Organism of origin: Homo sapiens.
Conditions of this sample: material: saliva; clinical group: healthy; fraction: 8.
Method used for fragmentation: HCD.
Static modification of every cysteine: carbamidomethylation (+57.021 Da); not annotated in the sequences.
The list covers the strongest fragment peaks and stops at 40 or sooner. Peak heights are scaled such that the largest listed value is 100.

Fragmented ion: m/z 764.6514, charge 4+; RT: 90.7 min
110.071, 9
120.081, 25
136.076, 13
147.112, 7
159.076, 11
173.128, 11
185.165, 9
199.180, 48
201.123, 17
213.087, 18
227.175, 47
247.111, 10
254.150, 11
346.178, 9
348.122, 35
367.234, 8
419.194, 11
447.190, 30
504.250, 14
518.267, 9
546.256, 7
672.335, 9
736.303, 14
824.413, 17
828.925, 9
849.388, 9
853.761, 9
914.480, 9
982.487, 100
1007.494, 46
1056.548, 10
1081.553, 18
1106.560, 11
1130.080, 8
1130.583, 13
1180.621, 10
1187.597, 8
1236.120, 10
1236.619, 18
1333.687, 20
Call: LLLSASPDFGDIAVSHVGAVVPTHGFSSFK (prob. 0.90)
Modified residues: none
Precursor mass error: -1.6 ppm
Matched intensity: 60%
Bonds covered: 11 of 29
Protein match: Soluble calcium-activated nucleotidase 1 (CANT1, Q8WVQ1)
Location: 319-348
Precursor neutral mass: 3054.576 Da
Residues the ladder does not order: L3-S6, G10-V14, S15-V17, G18-V20, P22-H24, G25-F29
Labelled peaks: 199.180 a2, 227.175 b2, 1007.494 y9, 447.190 int(SPDF), 120.081 immonium F, 1333.687 y13, 213.087 int(PD), 1236.619 y24^2 M+1, 824.413 y24^3, 201.123 int(LS), 504.250 y9^2, 1130.583 y22^2 M+1, 173.128 int(LS-CO), 1106.560 y10, 159.076 int(SA), 1056.548 y21^2, 1236.120 y24^2, 828.925 y16^2, 110.071 immonium H, 672.335 y6, 1130.080 y22^2, 367.234 int(AVVP), 1187.597 y23^2, 147.112 y1